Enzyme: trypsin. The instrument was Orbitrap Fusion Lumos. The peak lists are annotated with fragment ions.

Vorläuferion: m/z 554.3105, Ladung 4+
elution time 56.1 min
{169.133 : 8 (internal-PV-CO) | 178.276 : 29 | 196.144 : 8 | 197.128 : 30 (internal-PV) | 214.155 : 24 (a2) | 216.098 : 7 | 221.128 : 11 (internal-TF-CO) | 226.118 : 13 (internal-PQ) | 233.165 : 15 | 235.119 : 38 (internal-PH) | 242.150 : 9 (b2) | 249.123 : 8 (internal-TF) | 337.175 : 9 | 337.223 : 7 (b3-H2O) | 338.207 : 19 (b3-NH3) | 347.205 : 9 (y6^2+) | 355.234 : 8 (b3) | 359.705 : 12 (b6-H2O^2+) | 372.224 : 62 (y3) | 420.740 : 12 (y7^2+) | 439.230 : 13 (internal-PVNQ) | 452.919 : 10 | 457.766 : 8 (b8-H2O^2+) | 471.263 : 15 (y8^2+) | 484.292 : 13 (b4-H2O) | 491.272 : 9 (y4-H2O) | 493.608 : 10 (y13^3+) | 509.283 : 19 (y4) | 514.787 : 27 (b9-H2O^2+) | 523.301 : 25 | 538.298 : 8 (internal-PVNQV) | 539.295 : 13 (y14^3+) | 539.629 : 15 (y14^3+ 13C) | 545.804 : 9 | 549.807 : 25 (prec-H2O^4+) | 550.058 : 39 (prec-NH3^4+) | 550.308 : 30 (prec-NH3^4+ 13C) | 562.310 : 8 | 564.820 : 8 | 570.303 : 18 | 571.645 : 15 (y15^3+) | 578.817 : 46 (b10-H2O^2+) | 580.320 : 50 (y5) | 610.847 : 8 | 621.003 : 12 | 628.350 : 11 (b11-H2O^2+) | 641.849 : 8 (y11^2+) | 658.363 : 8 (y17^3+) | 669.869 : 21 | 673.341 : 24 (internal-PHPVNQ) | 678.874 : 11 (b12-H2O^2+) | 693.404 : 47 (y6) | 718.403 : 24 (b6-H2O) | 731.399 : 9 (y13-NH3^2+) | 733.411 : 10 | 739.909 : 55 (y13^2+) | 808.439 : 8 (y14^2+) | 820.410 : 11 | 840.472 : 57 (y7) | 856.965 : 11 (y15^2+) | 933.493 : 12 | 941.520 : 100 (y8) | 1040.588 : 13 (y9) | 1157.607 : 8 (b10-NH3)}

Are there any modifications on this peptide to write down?
No.

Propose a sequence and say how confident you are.
QLLFPHPVNQVTFLAHPQK
Confidence: almost certain, 99%

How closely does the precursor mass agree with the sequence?
Calculation gives m/z 554.3100, hence an error of +0.9 ppm.

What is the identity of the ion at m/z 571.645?
That peak, m/z 571.645, is y15^3+: the last 15 residues (PHPVNQVTFLAHPQK), charge 3+.